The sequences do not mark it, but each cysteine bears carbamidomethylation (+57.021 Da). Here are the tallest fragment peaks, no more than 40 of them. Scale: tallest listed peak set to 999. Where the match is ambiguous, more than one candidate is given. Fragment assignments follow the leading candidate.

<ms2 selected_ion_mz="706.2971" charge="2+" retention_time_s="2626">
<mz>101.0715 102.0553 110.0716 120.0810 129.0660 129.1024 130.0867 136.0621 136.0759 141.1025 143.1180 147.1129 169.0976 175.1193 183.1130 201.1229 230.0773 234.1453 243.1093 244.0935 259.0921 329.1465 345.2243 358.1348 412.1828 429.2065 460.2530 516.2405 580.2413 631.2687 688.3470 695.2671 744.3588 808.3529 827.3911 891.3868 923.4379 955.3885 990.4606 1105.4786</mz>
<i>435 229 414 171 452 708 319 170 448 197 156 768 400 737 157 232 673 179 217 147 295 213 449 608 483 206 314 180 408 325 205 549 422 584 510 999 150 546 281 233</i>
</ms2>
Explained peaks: 101.0715 is a2 | 102.0553 is imm(E) | 129.0660 is b2 | 175.1193 is y1 | 243.1093 is b3 | 329.1465 is internal NDV | 358.1348 is b4 | 516.2405 is y4-CH4SO | 580.2413 is y4 | 631.2687 is y5-CH4SO | 695.2671 is y5 | 744.3588 is y6-CH4SO | 808.3529 is y6 | 891.3868 is y7-CH4SO | 955.3885 is y7 | 990.4606 is y8-CH4SO | 1105.4786 is y9-CH4SO
Rank 1: GANDVM[+15.9949]LDEM[+15.9949]ER
Conf.: very strong
Modified residues: oxidation on M6 and oxidation on M10 | Formula: C54H90N16O24S2 | Bond coverage: 8 of 11 | Order not fixed by the main ion series: G1-A2, E9-E11

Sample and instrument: Species listed for the study: Caenorhabditis elegans and Homo sapiens. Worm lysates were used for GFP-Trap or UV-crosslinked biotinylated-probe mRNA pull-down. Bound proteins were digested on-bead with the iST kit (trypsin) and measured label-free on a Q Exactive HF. Digestion of the proteins employed trypsin. Acquisition details: instrument Q Exactive HF, fragmentation HCD.